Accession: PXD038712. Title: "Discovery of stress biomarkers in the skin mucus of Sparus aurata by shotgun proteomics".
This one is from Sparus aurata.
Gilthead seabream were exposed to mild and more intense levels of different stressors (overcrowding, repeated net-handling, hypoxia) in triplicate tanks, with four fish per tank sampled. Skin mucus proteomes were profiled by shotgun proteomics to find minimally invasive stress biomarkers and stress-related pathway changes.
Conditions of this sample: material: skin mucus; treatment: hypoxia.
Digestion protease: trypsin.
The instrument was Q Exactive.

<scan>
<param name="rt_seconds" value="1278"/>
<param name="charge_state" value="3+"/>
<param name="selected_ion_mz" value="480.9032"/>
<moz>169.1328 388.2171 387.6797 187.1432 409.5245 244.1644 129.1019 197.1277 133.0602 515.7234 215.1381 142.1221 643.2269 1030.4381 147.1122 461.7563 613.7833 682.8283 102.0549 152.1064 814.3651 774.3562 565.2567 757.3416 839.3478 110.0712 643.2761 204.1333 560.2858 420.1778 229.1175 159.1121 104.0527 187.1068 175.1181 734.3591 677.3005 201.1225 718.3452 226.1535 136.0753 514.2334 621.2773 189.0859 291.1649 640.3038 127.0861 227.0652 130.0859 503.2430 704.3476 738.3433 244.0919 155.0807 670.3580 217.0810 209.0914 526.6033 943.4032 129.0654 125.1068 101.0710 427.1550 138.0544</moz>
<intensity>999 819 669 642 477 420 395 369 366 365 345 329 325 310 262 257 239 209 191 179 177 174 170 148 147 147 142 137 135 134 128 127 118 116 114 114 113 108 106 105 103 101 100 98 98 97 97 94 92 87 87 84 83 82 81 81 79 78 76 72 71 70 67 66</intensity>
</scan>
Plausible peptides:
- LTPVSESSHDPSGK	near certain
Modifications: none; Formula: C60H97N17O24; Precursor error: -1.0 ppm; Share of listed intensity explained: 44%; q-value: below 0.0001; Protein's organism: Sparus aurata; Residues the ladder does not order: L1-T2
Peak assignments:
102.0549	Imm-E
110.0712	Imm-H
129.1019	y1-H2O
130.0859	y1-NH3
147.1122	y1
187.1068	y2-NH3
187.1432	a2
197.1277	b2-H2O
204.1333	y2
215.1381	b2
291.1649	y3
388.2171	y4
409.5245	y12+++
427.1550	int SSHD
503.2430	y5
515.7234	y10++
565.2567	y11++
613.7833	y12++
640.3038	y6
814.3651	y8
943.4032	y9
1030.4381	y10